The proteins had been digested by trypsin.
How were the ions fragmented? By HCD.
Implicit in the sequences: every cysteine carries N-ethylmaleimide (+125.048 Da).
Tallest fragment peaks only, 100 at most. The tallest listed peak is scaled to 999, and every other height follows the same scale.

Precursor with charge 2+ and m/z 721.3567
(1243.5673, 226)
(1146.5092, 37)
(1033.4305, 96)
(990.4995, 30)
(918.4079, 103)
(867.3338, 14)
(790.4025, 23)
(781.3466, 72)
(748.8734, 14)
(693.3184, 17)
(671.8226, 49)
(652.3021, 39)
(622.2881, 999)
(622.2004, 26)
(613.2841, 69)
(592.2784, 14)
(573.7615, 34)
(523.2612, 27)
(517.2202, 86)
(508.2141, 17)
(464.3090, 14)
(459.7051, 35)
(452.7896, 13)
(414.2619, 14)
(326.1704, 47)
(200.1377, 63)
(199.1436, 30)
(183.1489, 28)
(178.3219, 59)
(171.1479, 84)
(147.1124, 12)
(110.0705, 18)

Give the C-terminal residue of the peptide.
R, that is, arginine.

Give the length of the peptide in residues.
12 residues long.

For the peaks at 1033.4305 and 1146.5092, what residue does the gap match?
The gap is 113.0787, which matches leucine or isoleucine (L/I), residue mass 113.0841.

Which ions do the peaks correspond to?
523.2612 [y4], 652.3021 [y5 +E], 781.3466 [y6 +E], 918.4079 [y7 +H], 459.7051 [y7^2], 1033.4305 [y8 +D], 517.2202 [y8^2], 1146.5092 [y9 +L], 573.7615 [y9^2], 1243.5673 [y10 +P], 622.2881 [y10^2], 671.8226 [y11^2 +V], 199.1436 [b2 +VV], 790.4025 [b7], 508.2141 [y8-H2O^2], 613.2841 [y10-H2O^2], 171.1479 [a2], 326.1704 [PLD internal], 110.0705 [Imm-H]

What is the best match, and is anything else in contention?
VVPLDHEESNFR
Confidence in the match: 0.99
Runners-up: -

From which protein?
6-phosphogluconolactonase (RHTO0S_27e00298g, A0A061BJ87, Rhodotorula toruloides), residues 85 to 96; number of other genes with the same peptide: 1.

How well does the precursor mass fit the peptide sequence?
The m/z should be 721.3571 in theory, so the error is -0.6 ppm.